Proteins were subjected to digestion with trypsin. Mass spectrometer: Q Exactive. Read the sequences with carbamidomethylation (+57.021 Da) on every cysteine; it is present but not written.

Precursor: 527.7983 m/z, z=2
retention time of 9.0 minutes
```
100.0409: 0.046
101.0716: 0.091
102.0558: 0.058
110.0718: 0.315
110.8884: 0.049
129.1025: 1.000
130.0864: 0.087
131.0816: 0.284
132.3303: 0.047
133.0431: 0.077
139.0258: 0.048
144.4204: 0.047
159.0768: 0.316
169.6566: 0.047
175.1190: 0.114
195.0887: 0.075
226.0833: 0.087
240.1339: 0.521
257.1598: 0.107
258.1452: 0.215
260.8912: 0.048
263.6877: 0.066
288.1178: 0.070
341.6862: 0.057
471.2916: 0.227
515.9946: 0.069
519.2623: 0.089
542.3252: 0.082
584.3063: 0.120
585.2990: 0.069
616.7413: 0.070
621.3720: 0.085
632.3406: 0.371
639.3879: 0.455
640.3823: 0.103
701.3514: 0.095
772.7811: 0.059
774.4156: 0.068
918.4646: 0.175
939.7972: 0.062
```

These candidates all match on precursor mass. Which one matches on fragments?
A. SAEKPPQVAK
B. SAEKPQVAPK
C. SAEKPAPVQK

Candidate C, SAEKPAPVQK.

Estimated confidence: 0.99
Labelled peaks:
129.1025 → y1-H2O
639.3879 → y6
159.0768 → b2
131.0816 → a2
471.2916 → y4
258.1452 → y2-NH3
584.3063 → b6
257.1598 → y2-H2O
101.0716 → imm Q
130.0864 → y1-NH3
542.3252 → y5
288.1178 → b3
102.0558 → imm E